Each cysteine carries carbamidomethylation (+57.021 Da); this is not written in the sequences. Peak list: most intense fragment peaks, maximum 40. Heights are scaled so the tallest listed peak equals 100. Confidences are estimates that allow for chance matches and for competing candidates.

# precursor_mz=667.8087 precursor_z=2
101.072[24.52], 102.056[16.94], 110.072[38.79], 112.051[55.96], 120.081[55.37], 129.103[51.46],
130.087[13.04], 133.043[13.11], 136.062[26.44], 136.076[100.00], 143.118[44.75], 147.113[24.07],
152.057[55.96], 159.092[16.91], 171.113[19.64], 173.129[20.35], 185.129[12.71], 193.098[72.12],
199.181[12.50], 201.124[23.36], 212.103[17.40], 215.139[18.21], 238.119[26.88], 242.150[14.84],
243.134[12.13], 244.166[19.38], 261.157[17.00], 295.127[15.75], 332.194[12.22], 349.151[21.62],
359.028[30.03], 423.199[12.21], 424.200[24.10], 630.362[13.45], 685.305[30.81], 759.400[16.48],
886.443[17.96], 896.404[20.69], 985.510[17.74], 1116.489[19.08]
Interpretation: AQSHNFPNYGLS
Confidence in the match: 55%
Alternative assignments: anything else [45%]
Neutral mass: 1333.603 Da
Marked peaks:
101.072[24.52] [Imm-Q], 102.056[16.94] [?], 110.072[38.79] [Imm-H], 112.051[55.96] [?], 120.081[55.37] [Imm-F], 129.103[51.46] [?],
130.087[13.04] [?], 133.043[13.11] [?], 136.062[26.44] [?], 136.076[100.00] [Imm-Y], 143.118[44.75] [?], 147.113[24.07] [?],
152.057[55.96] [?], 159.092[16.91] [?], 171.113[19.64] [?], 173.129[20.35] [?], 185.129[12.71] [?], 193.098[72.12] [?],
199.181[12.50] [?], 201.124[23.36] [y_2-H2O], 212.103[17.40] [?], 215.139[18.21] [?], 238.119[26.88] [?], 242.150[14.84] [?],
243.134[12.13] [?], 244.166[19.38] [?], 261.157[17.00] [?], 295.127[15.75] [?], 332.194[12.22] [?], 349.151[21.62] [?],
359.028[30.03] [?], 423.199[12.21] [?], 424.200[24.10] [b_4], 630.362[13.45] [?], 685.305[30.81] [b_6], 759.400[16.48] [?],
886.443[17.96] [?], 896.404[20.69] [b_8], 985.510[17.74] [?], 1116.489[19.08] [b_10]

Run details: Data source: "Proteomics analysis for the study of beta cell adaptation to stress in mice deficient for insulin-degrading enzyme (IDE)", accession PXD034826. Species: Mus musculus. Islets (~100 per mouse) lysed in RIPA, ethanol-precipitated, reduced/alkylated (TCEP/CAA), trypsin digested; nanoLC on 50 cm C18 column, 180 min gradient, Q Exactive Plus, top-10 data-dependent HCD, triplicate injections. Protein digestion was performed with trypsin. Note that fragments of known charge are reported as if singly charged.